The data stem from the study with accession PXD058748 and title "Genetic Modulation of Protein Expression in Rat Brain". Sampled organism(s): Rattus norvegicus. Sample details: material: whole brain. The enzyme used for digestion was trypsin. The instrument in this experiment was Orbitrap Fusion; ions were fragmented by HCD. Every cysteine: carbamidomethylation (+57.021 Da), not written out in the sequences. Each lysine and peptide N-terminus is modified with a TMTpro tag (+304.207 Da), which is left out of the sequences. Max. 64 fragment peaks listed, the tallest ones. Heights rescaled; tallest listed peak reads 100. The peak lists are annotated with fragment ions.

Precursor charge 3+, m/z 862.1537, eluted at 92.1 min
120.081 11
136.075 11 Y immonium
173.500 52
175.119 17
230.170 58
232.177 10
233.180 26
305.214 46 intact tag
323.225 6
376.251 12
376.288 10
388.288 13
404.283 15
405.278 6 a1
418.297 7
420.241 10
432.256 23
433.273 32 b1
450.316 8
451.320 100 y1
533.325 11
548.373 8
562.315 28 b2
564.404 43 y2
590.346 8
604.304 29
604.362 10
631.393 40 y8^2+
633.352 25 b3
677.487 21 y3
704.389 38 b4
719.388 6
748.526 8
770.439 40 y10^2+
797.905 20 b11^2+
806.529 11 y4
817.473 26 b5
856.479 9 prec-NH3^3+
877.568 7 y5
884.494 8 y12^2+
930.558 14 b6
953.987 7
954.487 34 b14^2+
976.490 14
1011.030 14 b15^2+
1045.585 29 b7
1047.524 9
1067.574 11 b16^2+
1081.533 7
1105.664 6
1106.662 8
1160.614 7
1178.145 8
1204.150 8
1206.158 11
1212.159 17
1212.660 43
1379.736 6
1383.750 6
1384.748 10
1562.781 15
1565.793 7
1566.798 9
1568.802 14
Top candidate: QEAAILDYDRDIAEIIK
ID confidence: very high
Modifications: only the fixed ones
Theoretical neutral mass: 2583.4405 Da
Intensity explained: 52%